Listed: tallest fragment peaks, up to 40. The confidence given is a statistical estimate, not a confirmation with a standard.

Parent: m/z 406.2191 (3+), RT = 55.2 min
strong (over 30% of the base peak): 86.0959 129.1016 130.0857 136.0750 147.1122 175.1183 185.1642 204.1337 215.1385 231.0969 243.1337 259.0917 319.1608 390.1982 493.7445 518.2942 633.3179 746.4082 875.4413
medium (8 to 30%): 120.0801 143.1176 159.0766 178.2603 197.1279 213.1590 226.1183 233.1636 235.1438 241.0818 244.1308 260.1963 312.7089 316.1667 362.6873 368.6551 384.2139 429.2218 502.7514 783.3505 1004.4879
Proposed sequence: VLEEIDKAN(+0.98)GK
Reliability: firm
Not ruled out: none
Mods: deamidation on N9
Molecular formula: C52H89N13O20
Monoisotopic mass: 1215.6347 Da
Error: +0.6 ppm
Intensity explained: 74%
Bond coverage: 9 of 10
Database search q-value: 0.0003
Residues the ladder does not order: V1-L2
Fragment ions:
mz,ion
147.1122,y1 +K
204.1337,y2 +G
319.1608,y3 +N(+0.98)
390.1982,y4 +A
518.2942,y5 +K
633.3179,y6 +D
746.4082,y7 +I
875.4413,y8 +E
1004.4879,y9 +E
502.7514,y9^2+
213.1590,b2 +VL
129.1016,y1-H2O
130.0857,y1-NH3
429.2218,y8-H2O^2+
493.7445,y9-H2O^2+
185.1642,a2
215.1385,int LE-CO
231.0969,int EE-CO
241.0818,int EE-H2O
243.1337,int LE
244.1308,int DK
259.0917,int EE
86.0959,Imm-L/I

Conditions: Sample conditions: organism: Saccharomyces cerevisiae. Digestion: trypsin. The experiment used HCD for fragmentation.